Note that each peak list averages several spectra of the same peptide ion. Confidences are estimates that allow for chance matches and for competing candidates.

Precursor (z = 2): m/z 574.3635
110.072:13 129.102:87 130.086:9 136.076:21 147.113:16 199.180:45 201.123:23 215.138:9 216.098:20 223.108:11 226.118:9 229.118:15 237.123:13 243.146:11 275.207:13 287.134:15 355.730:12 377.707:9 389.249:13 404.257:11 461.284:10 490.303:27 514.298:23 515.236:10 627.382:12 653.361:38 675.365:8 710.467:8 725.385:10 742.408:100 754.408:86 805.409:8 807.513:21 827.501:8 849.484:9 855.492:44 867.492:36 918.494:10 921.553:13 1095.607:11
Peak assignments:
  147.113 y1+
  710.467 y6+
  355.730 y6++
  807.513 y7+
  404.257 y7++
  921.553 y8+
  461.284 y8++
  129.102 y1-H2O+
  130.086 y1-NH3+
  199.180 a2+
  110.072 H immonium
Leading candidate: LINPHIILSK [90%]
Modified residues: none; Elemental formula: C54H94N14O13; Monoisotopic mass: 1146.7125 Da; Explained intensity: 28%; Backbone bonds with an ion: 4 of 9; Protein: Ribosome-associated inhibitor A (raiA, P0AD49); Location: 34-43; Organism: Escherichia coli

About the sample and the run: The sample was sourced from Escherichia coli. For these spectra the fragmentation method was HCD.